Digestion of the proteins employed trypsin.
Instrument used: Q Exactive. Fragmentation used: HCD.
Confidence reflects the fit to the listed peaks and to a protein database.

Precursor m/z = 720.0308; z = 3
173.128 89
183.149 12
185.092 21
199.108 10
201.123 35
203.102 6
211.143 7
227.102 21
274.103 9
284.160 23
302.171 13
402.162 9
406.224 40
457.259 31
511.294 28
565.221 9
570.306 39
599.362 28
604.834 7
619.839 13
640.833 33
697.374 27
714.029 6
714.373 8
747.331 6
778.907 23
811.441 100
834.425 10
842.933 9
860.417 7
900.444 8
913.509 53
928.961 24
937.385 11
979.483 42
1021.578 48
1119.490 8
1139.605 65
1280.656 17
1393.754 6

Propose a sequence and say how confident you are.
SLTGDQYLGSDPLPDGRPAAK [0.99]

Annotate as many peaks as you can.
y6 = 599.36; y8 = 811.44; y8²⁺ = 406.22; y10 = 1021.58; y10²⁺ = 511.29; y13 = 1280.66; y13²⁺ = 640.83; y14 = 1393.75; y14²⁺ = 697.37; y15²⁺ = 778.91; y16²⁺ = 842.93; y17²⁺ = 900.44; y18²⁺ = 928.96; y19²⁺ = 979.48; b2 = 201.12; b3 = 302.17; y16-NH3²⁺ = 834.43; b3-H2O = 284.16; b7-H2O = 747.33; b8-H2O = 860.42; b11-H2O = 1119.49; a2 = 173.13; parent-H2O³⁺ = 714.03; internal PL-CO = 183.15; internal PL = 211.14; internal TGD = 274.10; internal TGDQ = 402.16

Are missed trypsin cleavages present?
Count: 0.

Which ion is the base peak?
You are looking at y8 at m/z 811.441, which corresponds to the last 8 residues (PDGRPAAK), charge 1+.